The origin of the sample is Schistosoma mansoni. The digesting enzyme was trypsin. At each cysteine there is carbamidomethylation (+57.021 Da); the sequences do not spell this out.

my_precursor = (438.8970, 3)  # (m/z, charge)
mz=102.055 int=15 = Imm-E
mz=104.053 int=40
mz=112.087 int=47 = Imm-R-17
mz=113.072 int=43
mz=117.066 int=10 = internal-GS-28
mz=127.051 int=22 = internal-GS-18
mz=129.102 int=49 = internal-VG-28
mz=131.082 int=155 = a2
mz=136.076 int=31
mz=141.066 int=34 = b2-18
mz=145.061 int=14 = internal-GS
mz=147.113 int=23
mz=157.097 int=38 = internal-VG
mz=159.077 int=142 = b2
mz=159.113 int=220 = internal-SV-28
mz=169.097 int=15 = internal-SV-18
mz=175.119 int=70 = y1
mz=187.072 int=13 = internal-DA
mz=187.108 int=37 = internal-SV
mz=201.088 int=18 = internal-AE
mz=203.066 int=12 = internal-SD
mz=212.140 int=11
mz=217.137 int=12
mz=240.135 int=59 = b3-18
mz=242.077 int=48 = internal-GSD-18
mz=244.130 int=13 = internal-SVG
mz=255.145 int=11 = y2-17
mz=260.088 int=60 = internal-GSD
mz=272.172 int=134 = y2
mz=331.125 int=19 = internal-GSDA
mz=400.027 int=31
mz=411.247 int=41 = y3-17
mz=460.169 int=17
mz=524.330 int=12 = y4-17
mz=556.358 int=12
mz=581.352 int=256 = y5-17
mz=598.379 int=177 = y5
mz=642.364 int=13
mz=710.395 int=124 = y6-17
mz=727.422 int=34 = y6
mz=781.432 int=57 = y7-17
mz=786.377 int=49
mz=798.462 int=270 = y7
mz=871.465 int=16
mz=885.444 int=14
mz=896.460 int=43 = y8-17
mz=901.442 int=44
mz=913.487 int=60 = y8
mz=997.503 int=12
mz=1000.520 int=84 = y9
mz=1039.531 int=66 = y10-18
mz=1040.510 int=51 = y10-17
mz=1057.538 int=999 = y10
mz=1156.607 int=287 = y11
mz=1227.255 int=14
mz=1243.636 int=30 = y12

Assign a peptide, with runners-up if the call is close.
ASVGSDAEGLRPR
Probability: 99%
Alternatives: -

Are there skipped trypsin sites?
None were missed.

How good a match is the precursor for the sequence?
m/z (calc) = 438.8969; error = +0.3 ppm.

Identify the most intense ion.
The peak at m/z 1057.538 belongs to y10, i.e. the last 10 residues (GSDAEGLRPR), charge 1+.